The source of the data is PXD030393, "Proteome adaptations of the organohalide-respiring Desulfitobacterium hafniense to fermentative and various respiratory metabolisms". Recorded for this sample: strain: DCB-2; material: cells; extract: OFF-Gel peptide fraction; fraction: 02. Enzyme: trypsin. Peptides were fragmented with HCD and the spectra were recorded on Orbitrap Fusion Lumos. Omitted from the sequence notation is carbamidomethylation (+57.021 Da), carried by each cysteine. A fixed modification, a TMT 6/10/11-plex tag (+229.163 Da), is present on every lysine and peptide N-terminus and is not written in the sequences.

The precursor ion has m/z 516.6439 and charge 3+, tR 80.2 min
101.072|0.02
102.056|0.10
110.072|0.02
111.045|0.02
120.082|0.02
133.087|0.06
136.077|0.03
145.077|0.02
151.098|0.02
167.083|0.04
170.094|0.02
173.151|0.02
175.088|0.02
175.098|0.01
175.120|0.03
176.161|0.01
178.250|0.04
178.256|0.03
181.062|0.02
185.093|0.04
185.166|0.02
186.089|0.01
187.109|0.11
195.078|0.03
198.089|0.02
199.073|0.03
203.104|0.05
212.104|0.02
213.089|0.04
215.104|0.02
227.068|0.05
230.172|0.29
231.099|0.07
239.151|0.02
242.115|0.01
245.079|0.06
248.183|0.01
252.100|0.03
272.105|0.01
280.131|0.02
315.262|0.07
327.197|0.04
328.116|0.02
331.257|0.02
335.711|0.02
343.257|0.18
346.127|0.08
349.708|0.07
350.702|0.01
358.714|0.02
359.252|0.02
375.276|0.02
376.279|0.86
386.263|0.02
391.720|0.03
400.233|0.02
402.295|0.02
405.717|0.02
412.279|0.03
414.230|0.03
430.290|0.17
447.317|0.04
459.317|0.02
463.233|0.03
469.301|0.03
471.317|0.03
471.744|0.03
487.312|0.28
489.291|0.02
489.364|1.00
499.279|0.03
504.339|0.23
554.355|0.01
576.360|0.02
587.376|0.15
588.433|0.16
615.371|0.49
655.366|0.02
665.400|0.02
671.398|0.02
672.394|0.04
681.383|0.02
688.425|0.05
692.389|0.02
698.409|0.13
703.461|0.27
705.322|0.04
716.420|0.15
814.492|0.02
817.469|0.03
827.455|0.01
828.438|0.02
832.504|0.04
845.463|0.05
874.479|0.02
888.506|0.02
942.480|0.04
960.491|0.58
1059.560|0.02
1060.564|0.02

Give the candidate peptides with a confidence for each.
LSGQTEDVLK (99%)

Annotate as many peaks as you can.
[(376.279, "y1 +K"), (489.364, "y2 +L"), (588.433, "y3 +V"), (703.461, "y4 +D"), (832.504, "y5 +E"), (343.257, "b1 +L"), (430.290, "b2 +S"), (487.312, "b3 +G"), (615.371, "b4 +Q"), (716.420, "b5 +T"), (845.463, "b6 +E"), (960.491, "b7 +D"), (1059.560, "b8 +V"), (359.252, "y1-NH3"), (814.492, "y5-H2O"), (412.279, "b2-H2O"), (469.301, "b3-H2O"), (698.409, "b5-H2O"), (827.455, "b6-H2O"), (828.438, "b6-NH3"), (942.480, "b7-H2O"), (315.262, "a1"), (402.295, "a2"), (459.317, "a3"), (587.376, "a4"), (688.425, "a5"), (817.469, "a6"), (186.089, "GQ internal"), (187.109, "DV-CO internal"), (203.104, "TE-CO internal"), (213.089, "TE-H2O internal"), (215.104, "DV internal"), (227.068, "ED-H2O internal"), (231.099, "TE internal"), (245.079, "ED internal"), (328.116, "TED-H2O internal"), (346.127, "TED internal"), (101.072, "Q immonium"), (102.056, "E immonium"), (230.172, "whole tag"), (1060.564, "b8 iso1")]

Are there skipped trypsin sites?
Missed sites: 0.

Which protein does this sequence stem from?
ResB family protein (Dhaf_3358, B8G2M6), residues 116 to 125.